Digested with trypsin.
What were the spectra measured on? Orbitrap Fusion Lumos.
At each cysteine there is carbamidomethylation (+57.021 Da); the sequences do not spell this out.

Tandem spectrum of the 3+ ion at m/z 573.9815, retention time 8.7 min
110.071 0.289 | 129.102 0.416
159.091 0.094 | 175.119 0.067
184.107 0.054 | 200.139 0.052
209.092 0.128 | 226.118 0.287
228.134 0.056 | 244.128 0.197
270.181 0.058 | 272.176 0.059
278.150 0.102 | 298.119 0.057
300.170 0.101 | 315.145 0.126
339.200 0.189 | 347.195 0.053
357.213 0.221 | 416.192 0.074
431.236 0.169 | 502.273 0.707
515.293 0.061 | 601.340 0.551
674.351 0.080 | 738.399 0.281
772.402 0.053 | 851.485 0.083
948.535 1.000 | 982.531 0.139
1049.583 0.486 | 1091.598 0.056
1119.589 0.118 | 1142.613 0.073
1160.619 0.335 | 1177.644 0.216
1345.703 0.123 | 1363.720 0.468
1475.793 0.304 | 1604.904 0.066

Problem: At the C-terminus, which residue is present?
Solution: Arginine, written R.

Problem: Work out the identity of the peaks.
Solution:
* 175.119 = y1 +R
* 431.236 = y4 +AAN
* 502.273 = y5 +A
* 601.340 = y6 +V
* 738.399 = y7 +H
* 851.485 = y8 +L
* 948.535 = y9 +P
* 1049.583 = y10 +T
* 1177.644 = y11 +Q
* 1363.720 = y12 +W
* 1604.904 = y14 +KL
* 244.128 = b2 +DK
* 357.213 = b3 +L
* 772.402 = b6 +WQT
* 982.531 = b8 +PL
* 1119.589 = b9 +H
* 1160.619 = y11-NH3
* 1345.703 = y12-H2O
* 226.118 = b2-H2O
* 339.200 = b3-H2O
* 1091.598 = a9
* 272.176 = int. LW-CO
* 300.170 = int. LW
* 315.145 = int. WQ
* 416.192 = int. WQT
* 110.071 = imm H
* 159.091 = imm W

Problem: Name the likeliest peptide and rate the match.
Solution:
* DKLWQTPLHVAAANR (99%)

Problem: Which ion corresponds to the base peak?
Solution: m/z 948.535 is assigned as y9, that is, the last 9 residues (PLHVAAANR), charge 1+.

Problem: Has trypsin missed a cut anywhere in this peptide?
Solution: 1, after K2.

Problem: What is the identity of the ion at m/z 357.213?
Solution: Identity of m/z 357.213: b3 - the first 3 residues (DKL), charge 1+.